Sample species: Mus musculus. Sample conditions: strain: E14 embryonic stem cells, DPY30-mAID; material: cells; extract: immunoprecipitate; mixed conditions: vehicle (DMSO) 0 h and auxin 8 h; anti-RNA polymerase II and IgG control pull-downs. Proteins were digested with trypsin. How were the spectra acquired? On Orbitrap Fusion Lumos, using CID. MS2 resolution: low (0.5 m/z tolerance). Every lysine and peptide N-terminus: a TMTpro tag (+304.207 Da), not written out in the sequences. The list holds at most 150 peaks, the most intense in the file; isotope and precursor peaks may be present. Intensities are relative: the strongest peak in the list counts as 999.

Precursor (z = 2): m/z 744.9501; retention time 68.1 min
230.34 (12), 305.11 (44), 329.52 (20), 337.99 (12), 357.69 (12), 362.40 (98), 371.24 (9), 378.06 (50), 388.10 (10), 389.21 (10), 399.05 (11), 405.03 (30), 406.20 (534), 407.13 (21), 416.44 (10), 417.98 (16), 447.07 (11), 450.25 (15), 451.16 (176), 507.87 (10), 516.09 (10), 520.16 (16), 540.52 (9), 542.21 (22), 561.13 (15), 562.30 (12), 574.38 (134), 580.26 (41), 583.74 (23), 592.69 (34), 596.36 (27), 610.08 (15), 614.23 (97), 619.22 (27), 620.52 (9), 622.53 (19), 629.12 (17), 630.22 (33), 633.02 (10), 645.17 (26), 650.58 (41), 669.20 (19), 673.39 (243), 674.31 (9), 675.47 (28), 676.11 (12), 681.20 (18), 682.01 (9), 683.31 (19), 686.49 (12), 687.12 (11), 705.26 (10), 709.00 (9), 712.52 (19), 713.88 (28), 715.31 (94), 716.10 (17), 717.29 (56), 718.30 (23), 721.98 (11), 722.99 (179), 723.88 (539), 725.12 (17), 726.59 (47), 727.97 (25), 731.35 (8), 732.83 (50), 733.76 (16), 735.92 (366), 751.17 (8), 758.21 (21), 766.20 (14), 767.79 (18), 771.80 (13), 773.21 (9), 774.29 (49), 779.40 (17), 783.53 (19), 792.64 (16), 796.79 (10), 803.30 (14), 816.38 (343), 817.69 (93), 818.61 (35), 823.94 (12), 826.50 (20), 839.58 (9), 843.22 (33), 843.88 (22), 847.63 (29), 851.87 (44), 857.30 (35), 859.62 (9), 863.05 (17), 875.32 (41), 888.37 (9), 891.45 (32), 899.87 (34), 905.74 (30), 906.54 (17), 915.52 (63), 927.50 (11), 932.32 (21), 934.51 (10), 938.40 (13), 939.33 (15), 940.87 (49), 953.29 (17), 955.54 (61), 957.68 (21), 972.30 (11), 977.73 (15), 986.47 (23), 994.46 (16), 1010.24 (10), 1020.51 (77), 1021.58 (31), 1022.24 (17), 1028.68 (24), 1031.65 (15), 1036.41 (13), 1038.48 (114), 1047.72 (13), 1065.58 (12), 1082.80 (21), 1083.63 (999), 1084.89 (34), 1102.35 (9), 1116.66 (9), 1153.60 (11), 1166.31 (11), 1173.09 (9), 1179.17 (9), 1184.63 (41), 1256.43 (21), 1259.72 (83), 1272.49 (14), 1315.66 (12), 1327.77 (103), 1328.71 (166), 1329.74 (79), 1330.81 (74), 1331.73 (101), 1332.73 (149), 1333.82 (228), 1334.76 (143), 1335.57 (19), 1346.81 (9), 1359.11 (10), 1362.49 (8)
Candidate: TPAVTTYK (confidence 99%)
Theoretical neutral mass: 1487.8845 Da
Precursor error: +0.8 ppm
Intensity explained: 45%
Bond coverage: 7 of 7
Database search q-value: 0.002
Source protein: Immunoglobulin G-binding protein G (spg, P06654)
Protein positions: 293-300
Observed mass: 1487.886 Da
Order not fixed by the main ion series: none
Fragment assignments: 451.16 y1 +K, 614.23 y2 +Y, 715.31 y3 +T, 816.38 y4 +T, 915.52 y5 +V, 986.47 y6 +A, 1083.63 y7 +P, 542.21 y7++, 406.20 b1 +T, 574.38 b3 +PA, 673.39 b4 +V, 774.29 b5 +T, 875.32 b6 +T, 1038.48 b7 +Y, 596.36 y2-H2O, 1020.51 b7-H2O, 735.92 p-H2O++, 407.13 b1 isotope, 674.31 b4 isotope, 1021.58 b7-H2O isotope